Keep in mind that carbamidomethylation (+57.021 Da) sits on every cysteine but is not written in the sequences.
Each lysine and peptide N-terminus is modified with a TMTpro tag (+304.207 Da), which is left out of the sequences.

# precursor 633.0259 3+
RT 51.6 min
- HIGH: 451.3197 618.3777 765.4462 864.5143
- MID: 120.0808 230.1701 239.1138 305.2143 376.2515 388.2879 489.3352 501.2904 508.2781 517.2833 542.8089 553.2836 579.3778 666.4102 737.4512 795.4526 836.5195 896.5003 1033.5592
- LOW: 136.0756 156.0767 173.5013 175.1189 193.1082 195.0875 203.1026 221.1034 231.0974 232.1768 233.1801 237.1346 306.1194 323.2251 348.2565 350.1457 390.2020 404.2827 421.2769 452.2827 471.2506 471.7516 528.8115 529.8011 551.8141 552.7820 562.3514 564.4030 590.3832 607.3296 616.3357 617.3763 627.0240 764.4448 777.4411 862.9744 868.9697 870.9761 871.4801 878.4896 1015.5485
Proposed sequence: ALEFVHTESQK
Assignment confidence: 0.99
Calculated mass: 1896.0602 Da
Cleavages seen: 10 of 10
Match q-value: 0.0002
Taxon: Rattus norvegicus
Neutral mass: 1896.056 Da
Order taken from the database: none
Peaks accounted for:
m/z 451.3197: y1
m/z 579.3778: y2
m/z 666.4102: y3
m/z 795.4526: y4
m/z 896.5003: y5
m/z 1033.5592: y6
m/z 517.2833: y6++
m/z 376.2515: b1
m/z 489.3352: b2
m/z 618.3777: b3
m/z 765.4462: b4
m/z 864.5143: b5
m/z 501.2904: b6++
m/z 551.8141: b7++
m/z 616.3357: b8++
m/z 562.3514: y2-NH3
m/z 777.4411: y4-H2O
m/z 878.4896: y5-H2O
m/z 1015.5485: y6-H2O
m/z 508.2781: y6-H2O++
m/z 542.8089: b7-H2O++
m/z 607.3296: b8-H2O++
m/z 348.2565: a1
m/z 590.3832: a3
m/z 737.4512: a4
m/z 836.5195: a5
m/z 627.0240: p-H2O+++
m/z 203.1026: internal TE-CO
m/z 221.1034: internal HT-H2O
m/z 231.0974: internal TE
m/z 237.1346: internal VH
m/z 239.1138: internal HT
m/z 390.2020: internal LEF
m/z 120.0808: F immonium
m/z 305.2143: intact tag

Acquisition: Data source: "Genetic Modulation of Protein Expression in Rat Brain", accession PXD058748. Sample origin: Rattus norvegicus. The sample: material: whole brain. The proteins were cleaved with trypsin. Acquisition details: instrument Orbitrap Fusion, fragmentation HCD.